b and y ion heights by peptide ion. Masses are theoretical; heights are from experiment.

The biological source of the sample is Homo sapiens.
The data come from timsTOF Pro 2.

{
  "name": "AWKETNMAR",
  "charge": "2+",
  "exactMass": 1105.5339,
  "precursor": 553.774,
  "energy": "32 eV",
  "peakList": [[246.156, 73, "y2"], [258.124, 72, "b2"], [377.197, 40, "y3"], [386.219, 31, "b3"], [491.239, 43, "y4"], [515.261, 27, "b4"], [592.287, 48, "y5"], [616.309, 32, "b5"], [721.330, 100, "y6"], [849.425, 84, "y7"], [861.392, 24, "b7"], [932.429, 45, "b8"], [1035.504, 12, "y8"]]
}

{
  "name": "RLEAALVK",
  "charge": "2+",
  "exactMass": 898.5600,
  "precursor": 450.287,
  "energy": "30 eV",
  "peakList": [[246.181, 68, "y2"], [359.265, 25, "y3"], [399.235, 37, "b3"], [470.272, 67, "b4"], [541.309, 84, "b5"], [654.393, 100, "b6"], [753.462, 70, "b7"]]
}

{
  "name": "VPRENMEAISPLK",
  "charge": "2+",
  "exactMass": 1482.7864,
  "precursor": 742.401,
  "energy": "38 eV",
  "peakList": [[357.250, 61, "y3"], [444.282, 100, "y4"], [628.403, 28, "y6"], [727.356, 79, "b6"], [856.398, 76, "b7"], [927.435, 88, "b8"], [1002.529, 79, "y9"], [1040.519, 85, "b9"], [1127.551, 53, "b10"], [1131.571, 85, "y10"], [1287.673, 99, "y11"], [1337.688, 17, "b12"]]
}

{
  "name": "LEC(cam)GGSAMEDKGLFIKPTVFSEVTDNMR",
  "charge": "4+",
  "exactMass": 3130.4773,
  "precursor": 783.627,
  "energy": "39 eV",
  "peakList": [[243.134, 56, "b2"], [403.165, 38, "b3"], [420.202, 37, "y3"], [460.186, 35, "b4"], [535.229, 59, "y4"], [618.255, 100, "b12^2"], [636.277, 62, "y5"], [698.332, 49, "y12^2"], [735.345, 42, "y6"], [864.388, 70, "y7"], [892.456, 25, "y15^2"], [935.360, 38, "b9"], [951.420, 94, "y8"], [977.509, 36, "y17^2"], [1017.505, 58, "b19^2"], [1098.488, 44, "y9"], [1163.591, 58, "y20^2"], [1197.557, 74, "y10"], [1199.077, 26, "b22^2"], [1229.111, 36, "y21^2"], [1264.630, 41, "y22^2"], [1298.604, 37, "y11"], [1348.587, 24, "b13"], [1395.657, 69, "y12"]]
}

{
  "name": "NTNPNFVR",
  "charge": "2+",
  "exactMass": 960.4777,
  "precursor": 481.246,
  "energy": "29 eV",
  "peakList": [[216.098, 5, "b2"], [274.187, 5, "y2"], [330.141, 6, "b3"], [421.256, 10, "y3"], [535.299, 8, "y4"], [632.352, 100, "y5"], [746.394, 32, "y6"], [787.373, 5, "b7"], [847.442, 5, "y7"]]
}

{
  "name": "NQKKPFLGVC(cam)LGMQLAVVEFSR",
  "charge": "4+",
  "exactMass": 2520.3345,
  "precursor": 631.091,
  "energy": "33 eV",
  "peakList": [[409.219, 69, "y3"], [586.816, 69, "b10^2"], [637.330, 57, "y5"], [736.399, 71, "y6"], [801.418, 86, "b14^2"], [889.968, 100, "y16^2"], [1012.594, 90, "b9"]]
}

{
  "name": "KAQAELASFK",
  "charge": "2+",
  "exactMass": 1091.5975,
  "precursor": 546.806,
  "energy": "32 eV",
  "peakList": [[381.213, 100, "y3"], [565.334, 51, "y5"], [641.362, 74, "b6"], [765.414, 84, "y7"], [799.431, 27, "b8"], [893.473, 28, "y8"], [946.499, 23, "b9"], [964.510, 63, "y9"]]
}

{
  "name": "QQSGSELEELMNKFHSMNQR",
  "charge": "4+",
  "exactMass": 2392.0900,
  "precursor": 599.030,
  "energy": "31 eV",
  "peakList": [[417.220, 37, "y3"], [460.214, 24, "y7^2"], [488.210, 35, "b5"], [548.261, 30, "y4"], [581.283, 70, "y9^2"], [617.253, 20, "b6"], [635.293, 32, "y5"], [646.803, 100, "y10^2"], [703.345, 43, "y11^2"], [730.337, 21, "b7"], [767.866, 54, "y12^2"], [772.352, 27, "y6"], [832.388, 40, "y13^2"], [888.930, 37, "y14^2"], [919.420, 24, "y7"], [1047.515, 51, "y8"]]
}

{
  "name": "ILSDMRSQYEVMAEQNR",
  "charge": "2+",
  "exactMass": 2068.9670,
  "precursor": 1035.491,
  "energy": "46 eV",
  "peakList": [[546.263, 71, "y4"], [560.275, 48, "b5"], [803.408, 100, "b7"], [1139.515, 11, "y9"], [1223.573, 47, "b10"], [1354.606, 10, "y11"]]
}

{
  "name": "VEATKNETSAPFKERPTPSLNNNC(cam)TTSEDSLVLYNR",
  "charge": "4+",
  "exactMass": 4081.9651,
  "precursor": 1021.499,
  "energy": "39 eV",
  "peakList": [[452.225, 67, "y3"], [529.298, 93, "b5"], [565.309, 100, "y4"], [664.378, 95, "y5"], [699.349, 75, "y12^2"], [777.462, 88, "y6"], [779.364, 56, "y13^2"], [844.934, 35, "b15^2"], [864.494, 65, "y7"], [1195.595, 69, "y10"], [1206.611, 28, "b22^2"], [1296.643, 56, "y11"]]
}